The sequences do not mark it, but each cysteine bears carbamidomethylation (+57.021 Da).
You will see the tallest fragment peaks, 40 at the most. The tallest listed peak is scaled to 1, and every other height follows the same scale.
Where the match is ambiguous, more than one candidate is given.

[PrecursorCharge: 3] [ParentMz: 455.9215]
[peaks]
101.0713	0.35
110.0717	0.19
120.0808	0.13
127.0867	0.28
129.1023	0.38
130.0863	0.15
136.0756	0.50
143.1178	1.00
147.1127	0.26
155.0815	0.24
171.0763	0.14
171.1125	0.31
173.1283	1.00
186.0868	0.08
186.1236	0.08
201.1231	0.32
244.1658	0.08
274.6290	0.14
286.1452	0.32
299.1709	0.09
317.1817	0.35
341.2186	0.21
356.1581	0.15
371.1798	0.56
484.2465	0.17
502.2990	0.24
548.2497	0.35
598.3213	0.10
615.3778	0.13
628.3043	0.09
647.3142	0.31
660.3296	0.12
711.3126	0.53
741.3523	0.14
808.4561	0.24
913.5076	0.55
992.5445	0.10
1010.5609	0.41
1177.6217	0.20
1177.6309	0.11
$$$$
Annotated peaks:
mz,ion
101.0713,imm Q
129.1023,y1-H2O
130.0863,y1-NH3
143.1178,a2
147.1127,y1
171.1125,b2
186.1236,y2-H2O
299.1709,b3
317.1817,y3
502.2990,y5
598.3213,y12²⁺
615.3778,y6
913.5076,y9
1010.5609,y10
First choice: GIQGPP[Oxidation]GQIGKP[Oxidation]GK (0.70)
Precursor neutral mass: 1364.743 Da

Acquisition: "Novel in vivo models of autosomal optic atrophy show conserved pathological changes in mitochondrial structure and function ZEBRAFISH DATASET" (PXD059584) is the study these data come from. The sample under study is from Danio rerio. Experimental condition: material: larval heads. Proteins were digested with trypsin. Acquisition instrument: Q Exactive. Multiply charged fragments may be listed at their singly charged m/z, since the data were charge-deconvoluted.